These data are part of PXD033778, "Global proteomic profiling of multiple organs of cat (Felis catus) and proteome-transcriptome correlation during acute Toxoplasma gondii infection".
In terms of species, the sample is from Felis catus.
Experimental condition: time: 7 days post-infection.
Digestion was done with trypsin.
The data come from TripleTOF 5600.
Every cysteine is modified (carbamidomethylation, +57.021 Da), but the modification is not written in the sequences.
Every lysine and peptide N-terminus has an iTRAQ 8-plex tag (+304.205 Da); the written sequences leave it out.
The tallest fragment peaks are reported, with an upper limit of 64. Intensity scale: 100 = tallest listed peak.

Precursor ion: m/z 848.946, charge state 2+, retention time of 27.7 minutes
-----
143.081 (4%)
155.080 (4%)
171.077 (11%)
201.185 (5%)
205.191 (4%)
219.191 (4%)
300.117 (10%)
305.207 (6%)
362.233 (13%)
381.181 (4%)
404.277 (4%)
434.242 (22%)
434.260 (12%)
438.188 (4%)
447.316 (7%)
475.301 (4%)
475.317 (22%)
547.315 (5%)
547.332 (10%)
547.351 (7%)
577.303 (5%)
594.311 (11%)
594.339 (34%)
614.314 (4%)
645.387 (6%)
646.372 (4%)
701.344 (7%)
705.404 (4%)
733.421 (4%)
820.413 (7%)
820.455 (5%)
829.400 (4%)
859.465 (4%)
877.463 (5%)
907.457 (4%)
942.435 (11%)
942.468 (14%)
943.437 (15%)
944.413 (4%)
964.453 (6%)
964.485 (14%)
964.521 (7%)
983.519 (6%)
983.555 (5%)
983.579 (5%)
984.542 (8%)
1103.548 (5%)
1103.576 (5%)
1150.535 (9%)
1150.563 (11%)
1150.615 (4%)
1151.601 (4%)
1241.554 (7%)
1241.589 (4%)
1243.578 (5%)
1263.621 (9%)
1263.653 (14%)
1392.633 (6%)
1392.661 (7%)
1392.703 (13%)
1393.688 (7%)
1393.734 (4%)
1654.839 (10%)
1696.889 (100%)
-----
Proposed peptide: ELWGSPEPGPAPR
Conf.: 99%
Elemental formula: C70[13C]7H117N20[15N]O22
Taxon: Felis catus
Precursor neutral mass: 1695.877 Da
Assigned peaks: int PEPG 381.181, b(1) 434.260, b(2) 547.332, y(6)-NH3 577.303, y(6) 594.339, b(3) 733.421, b(5)-H2O 859.465, b(5) 877.463, y(9) 907.457, y(10) 964.485, b(7) 1103.576, y(11) 1150.563, y(12) 1263.653, precursor 1696.889